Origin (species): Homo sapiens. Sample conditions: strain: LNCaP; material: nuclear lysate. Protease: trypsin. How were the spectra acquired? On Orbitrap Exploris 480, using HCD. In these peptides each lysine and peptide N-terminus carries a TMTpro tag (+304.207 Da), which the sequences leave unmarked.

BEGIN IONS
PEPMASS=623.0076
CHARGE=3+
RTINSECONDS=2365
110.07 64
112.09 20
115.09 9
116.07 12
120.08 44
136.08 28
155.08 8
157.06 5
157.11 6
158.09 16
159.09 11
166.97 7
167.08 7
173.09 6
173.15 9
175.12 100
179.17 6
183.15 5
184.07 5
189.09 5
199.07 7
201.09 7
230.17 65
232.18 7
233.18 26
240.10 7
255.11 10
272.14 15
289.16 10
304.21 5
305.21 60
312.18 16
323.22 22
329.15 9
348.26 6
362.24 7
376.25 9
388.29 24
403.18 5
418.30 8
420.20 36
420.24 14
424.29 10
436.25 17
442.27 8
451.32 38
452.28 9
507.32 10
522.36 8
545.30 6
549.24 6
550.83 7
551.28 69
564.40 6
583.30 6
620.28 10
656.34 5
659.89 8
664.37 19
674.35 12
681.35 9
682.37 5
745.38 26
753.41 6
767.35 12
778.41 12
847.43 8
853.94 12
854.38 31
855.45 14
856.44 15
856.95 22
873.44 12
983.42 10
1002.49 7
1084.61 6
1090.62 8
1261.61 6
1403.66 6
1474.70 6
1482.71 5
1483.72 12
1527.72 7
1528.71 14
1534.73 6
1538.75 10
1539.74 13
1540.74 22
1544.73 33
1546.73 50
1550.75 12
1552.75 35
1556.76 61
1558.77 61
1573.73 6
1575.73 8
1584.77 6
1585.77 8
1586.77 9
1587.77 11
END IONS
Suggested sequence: FKESFAEMNR (confidence 99%)
Modified residues: only the fixed ones
Chemical formula: C71[13C]14H133N17[15N]4O23S
Monoisotopic mass: 1865.9955 Da
Share of listed intensity explained: 26%
Bonds covered: 9 of 9
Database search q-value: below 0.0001
Source protein: Cytochrome c oxidase subunit 4 isoform 1, mitochondrial (COX4I1, P13073)
Measured neutral mass: 1866.001 Da
Annotation:
175.12  y1
289.16  y2
420.20  y3
549.24  y4
620.28  y5
767.35  y6
854.38  y7
983.42  y8
452.28  b1
507.32  b3++
550.83  b4++
659.89  b6++
157.11  y1-H2O
158.09  y1-NH3
272.14  y2-NH3
403.18  y3-NH3
424.29  a1
112.09  imm R-NH3
120.08  imm F
305.21  cleaved tag